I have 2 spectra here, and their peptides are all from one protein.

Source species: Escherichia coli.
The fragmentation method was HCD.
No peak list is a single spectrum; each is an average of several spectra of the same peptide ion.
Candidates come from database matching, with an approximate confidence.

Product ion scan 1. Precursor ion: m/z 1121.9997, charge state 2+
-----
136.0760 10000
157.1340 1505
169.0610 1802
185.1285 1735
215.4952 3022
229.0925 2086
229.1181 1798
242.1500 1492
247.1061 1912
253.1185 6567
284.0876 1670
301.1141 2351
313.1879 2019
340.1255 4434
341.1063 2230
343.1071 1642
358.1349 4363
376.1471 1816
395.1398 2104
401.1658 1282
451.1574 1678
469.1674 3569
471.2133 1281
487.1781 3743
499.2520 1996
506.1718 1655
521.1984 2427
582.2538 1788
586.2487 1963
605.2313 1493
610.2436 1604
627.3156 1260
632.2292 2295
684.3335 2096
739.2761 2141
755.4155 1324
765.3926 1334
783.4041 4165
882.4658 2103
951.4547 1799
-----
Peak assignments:
253.1185	y2
610.2436	y6
739.2761	y7
185.1285	b2
313.1879	b3
499.2520	b5
627.3156	b6
684.3335	b7
783.4041	b8
882.4658	b9
765.3926	b8-H2O
157.1340	a2
755.4155	a8
301.1141	internal DGQ
358.1349	internal GDGQ
395.1398	internal C(+57.02)AY
401.1658	internal VEGD
136.0760	immonium Y
Ranking: {"ALQGEQGVVEC(+57.02)AYVEGDGQYA": "confident, 99%"}

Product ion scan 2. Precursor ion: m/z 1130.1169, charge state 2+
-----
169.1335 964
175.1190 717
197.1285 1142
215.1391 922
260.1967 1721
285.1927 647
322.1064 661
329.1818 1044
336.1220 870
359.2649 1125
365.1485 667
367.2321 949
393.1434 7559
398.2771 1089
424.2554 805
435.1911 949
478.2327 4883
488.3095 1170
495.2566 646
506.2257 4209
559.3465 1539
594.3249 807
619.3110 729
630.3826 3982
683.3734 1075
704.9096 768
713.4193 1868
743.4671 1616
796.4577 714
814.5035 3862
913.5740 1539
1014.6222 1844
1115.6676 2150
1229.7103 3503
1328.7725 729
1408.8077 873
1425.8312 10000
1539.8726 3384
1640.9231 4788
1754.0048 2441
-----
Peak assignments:
260.1967	y2
359.2649	y3
488.3095	y4
559.3465	y5
630.3826	y6
743.4671	y7
814.5035	y8
913.5740	y9
1014.6222	y10
1115.6676	y11
1229.7103	y12
1328.7725	y13
1425.8312	y14
713.4193	y14++
1539.8726	y15
1640.9231	y16
1754.0048	y17
336.1220	b3
393.1434	b4
506.2257	b5
619.3110	b6
1408.8077	y14-NH3
704.9096	y14-NH3++
365.1485	a4
478.2327	a5
169.1335	internal PV-CO
197.1285	internal PV
215.1391	internal IT
322.1064	internal C(+47.98)IG
329.1818	internal ITN
435.1911	internal C(+47.98)IGI
Ranking: {"AC(+47.98)IGIITNPVNTTVAIAAEVLK": "confident, 99%"}

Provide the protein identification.
Malate dehydrogenase (mdh, P61889).

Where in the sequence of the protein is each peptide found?
ACIGIITNPVNTTVAIAAEVLK (112-133), ALQGEQGVVECAYVEGDGQYA (241-261).

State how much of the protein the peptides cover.
In residues: 43 of 312, or 14%.